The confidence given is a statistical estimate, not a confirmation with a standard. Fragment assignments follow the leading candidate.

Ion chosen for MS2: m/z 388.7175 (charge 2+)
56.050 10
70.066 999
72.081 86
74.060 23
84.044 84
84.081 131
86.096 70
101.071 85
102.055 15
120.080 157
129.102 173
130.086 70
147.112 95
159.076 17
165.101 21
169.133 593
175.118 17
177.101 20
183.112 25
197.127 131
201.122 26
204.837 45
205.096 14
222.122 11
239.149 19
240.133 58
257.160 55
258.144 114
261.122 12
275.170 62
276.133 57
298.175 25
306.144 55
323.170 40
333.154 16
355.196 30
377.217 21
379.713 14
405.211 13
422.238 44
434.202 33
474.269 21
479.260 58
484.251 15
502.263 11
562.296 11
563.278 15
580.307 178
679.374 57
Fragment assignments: 147.112 (y1 +K), 275.170 (y2 +Q), 422.238 (y3 +F), 479.260 (y4 +G), 240.133 (y4^2), 580.307 (y5 +T), 679.374 (y6 +V), 197.127 (b2 +PV), 298.175 (b3 +T), 355.196 (b4 +G), 502.263 (b5 +F), 129.102 (y1-18), 130.086 (y1-17), 257.160 (y2-18), 258.144 (y2-17), 405.211 (y3-17), 562.296 (y5-18), 563.278 (y5-17), 484.251 (b5-18), 169.133 (a2), 474.269 (a5), 379.713 (parent-18^2), 159.076 (TG internal), 177.101 (GF-28 internal), 183.112 (VT-18 internal), 201.122 (VT internal), 205.096 (GF internal), 276.133 (FQ internal), 306.144 (TGF internal), 333.154 (GFQ internal), 434.202 (TGFQ internal), 70.066 (imm(P)), 72.081 (imm(V)), 74.060 (imm(T)), 84.044 (imm(Q-17)), 84.081 (imm(K-17)), 101.071 (imm(Q)), 120.080 (imm(F))
Possible identities:
* PVTGFQK (99%)
Mods: none | Chemical formula: C36H57N9O10 | Precursor mass error: -3.1 ppm | Matched intensity: 93% | Bond coverage: 6 of 6 | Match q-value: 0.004 | Observed mass: 775.420 Da | Peptide ends: one end was not made by the enzyme | Order taken from the database: none

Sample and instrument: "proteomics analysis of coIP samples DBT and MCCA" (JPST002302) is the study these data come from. organism=Mus musculus. The sample: genotype: wild type; treatment: anti-DBT antibody pull-down. For digestion, trypsin was used. For these measurements the instrument was Q Exactive and fragmentation was done by HCD.